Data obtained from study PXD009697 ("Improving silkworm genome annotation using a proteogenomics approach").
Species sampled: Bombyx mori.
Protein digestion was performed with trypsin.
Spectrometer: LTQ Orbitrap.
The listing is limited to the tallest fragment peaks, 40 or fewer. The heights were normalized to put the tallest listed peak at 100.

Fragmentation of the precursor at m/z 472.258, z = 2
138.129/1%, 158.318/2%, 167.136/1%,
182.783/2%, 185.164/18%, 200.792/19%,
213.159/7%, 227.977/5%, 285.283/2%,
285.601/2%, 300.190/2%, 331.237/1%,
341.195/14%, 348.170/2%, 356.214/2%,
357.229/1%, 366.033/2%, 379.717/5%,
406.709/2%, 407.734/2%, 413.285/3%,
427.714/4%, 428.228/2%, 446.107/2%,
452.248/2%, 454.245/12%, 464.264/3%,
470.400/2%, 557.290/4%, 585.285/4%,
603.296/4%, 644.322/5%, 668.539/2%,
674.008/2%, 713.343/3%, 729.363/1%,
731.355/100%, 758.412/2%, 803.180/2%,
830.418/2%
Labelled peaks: 557.290 [y5], 644.322 [y6], 731.355 [y7], 830.418 [y8], 213.159 [b2], 300.190 [b3], 603.296 [b6], 452.248 [y4-H2O], 713.343 [y7-H2O], 406.709 [y8-H2O^2+], 585.285 [b6-H2O], 185.164 [a2]
Interpretation: LVSSSEPPK
ID confidence: 99%
Molecular formula: C41H70N10O15
Theoretical neutral mass: 942.5022 Da
Intensity explained: 60%
Cleavages seen: 5 of 8
Neutral mass: 942.501 Da